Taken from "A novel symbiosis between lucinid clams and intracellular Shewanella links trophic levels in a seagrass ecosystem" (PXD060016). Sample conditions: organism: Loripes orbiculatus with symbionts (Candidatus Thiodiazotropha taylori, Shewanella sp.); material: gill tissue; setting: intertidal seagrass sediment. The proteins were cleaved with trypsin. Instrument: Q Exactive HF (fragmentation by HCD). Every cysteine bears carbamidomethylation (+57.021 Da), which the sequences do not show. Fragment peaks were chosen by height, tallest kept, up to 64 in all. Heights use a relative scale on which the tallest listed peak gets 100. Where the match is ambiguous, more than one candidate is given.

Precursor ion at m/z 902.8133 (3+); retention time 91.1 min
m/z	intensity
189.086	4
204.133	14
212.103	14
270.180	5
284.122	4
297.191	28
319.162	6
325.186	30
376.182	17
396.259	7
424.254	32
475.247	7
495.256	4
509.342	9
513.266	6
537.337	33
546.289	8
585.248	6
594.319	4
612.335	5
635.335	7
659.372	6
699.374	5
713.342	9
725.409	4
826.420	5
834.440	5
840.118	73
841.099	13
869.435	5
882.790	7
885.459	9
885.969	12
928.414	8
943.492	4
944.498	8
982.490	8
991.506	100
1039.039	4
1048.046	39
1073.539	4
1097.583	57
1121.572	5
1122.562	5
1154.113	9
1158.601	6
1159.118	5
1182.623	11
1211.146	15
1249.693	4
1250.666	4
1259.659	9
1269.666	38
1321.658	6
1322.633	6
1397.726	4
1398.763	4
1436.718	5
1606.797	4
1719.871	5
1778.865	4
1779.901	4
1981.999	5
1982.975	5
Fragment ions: 189.09 [b2], 204.13 [y2], 212.10 [internal PGG], 270.18 [internal GIV], 284.12 [internal PDA], 319.16 [y3], 325.19 [internal PGGI], 376.18 [y4], 424.25 [internal PGGIV], 475.25 [y5], 495.26 [b6-H2O], 513.27 [b6], 537.34 [internal PGGIVL], 546.29 [y6], 585.25 [internal PDAATE], 594.32 [b7-H2O], 612.34 [b7], 635.34 [y13++], 659.37 [y7], 699.37 [y14++], 725.41 [b8], 840.12 [y26+++], 885.46 [y18++], 944.50 [y10], 982.49 [y20-H2O++], 991.51 [y20++], 1039.04 [y21-H2O++], 1048.05 [y21++], 1073.54 [y11], 1097.58 [y22++], 1154.11 [y23++], 1182.62 [y24++], 1211.15 [y25++], 1250.67 [y26-H2O++], 1259.66 [y26++], 1269.67 [y13], 1982.00 [y20]
Best candidate: TSPGGIVLPDAATEKPVEGEVLAVGN[Deamidated]GK - near certain, 99%
Modified residues: deamidation on N26
Elemental formula: C118H196N30O42
Monoisotopic mass: 2705.4123 Da
Error: +2.1 ppm
Share of listed intensity explained: 77%
Backbone bonds with an ion: 18 of 27
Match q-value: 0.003
Observed mass: 2705.418 Da